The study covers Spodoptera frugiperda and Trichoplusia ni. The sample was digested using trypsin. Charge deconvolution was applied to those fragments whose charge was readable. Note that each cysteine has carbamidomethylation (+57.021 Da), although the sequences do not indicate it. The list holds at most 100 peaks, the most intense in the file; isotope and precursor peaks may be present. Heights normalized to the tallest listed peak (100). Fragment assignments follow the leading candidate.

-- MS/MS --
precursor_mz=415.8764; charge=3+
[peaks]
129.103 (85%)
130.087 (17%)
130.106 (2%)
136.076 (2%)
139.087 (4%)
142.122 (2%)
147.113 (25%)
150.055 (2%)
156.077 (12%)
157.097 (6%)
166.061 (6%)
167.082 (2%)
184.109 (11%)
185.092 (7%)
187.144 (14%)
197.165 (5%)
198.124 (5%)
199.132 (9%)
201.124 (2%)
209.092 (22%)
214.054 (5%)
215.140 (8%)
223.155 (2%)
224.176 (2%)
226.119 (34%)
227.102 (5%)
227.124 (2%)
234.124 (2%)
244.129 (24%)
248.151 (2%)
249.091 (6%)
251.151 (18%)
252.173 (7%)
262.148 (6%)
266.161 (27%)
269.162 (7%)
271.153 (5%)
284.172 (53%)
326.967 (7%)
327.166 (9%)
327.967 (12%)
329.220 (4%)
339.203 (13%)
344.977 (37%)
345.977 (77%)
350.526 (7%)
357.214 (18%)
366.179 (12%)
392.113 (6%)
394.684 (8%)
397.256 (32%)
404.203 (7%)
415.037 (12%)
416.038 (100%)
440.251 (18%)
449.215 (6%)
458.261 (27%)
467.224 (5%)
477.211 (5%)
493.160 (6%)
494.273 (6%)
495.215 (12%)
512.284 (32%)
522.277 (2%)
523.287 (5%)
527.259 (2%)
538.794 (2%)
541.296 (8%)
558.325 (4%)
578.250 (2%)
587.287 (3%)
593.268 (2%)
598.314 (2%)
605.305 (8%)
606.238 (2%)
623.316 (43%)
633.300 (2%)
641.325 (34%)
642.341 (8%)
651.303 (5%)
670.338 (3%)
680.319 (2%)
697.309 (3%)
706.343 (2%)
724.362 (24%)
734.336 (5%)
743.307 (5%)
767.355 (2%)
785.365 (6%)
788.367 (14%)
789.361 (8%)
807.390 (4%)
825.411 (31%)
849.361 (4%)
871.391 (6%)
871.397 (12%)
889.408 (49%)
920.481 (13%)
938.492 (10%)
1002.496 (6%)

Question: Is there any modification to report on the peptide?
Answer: Yes. On the peptide: oxidation on M5.

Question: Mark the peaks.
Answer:
147.113  y1
284.172  y2
397.256  y3
199.132  y3 2+
512.284  y4
641.325  y5
788.367  y6
394.684  y6 2+
889.408  y7
1002.496  y8
244.129  b2
357.214  b3
458.261  b4
734.336  b6
849.361  b7
129.103  y1-H2O
130.087  y1-NH3
266.161  y2-H2O
494.273  y4-H2O
623.316  y5-H2O
724.362  y6-CH4SO
825.411  y7-CH4SO
871.397  y7-H2O
938.492  y8-CH4SO
226.119  b2-H2O
227.102  b2-NH3
339.203  b3-H2O
440.251  b4-H2O
541.296  b5-CH4SO
587.287  b5-H2O
670.338  b6-CH4SO
785.365  b7-CH4SO
329.220  a3
706.343  a6
187.144  internal IT-CO
215.140  internal IT
223.155  internal IH-CO
249.091  internal TM[Oxidation]
251.151  internal IH
366.179  internal DIH
392.113  internal M[Oxidation]ED
493.160  internal TM[Oxidation]ED
130.106  y1-H2O isotope
227.124  b2-H2O isotope

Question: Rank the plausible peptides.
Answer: DKITM[Oxidation]EDIHK, 99%

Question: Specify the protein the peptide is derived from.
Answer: glutamate synthase (NADH) (LOC118262156, A0A9R0EEA1, Spodoptera frugiperda), residues 439 to 448; number of other genes with the same peptide: 2.

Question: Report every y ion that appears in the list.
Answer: y1, y2, y3, y4, y5, y6, y7 and y8.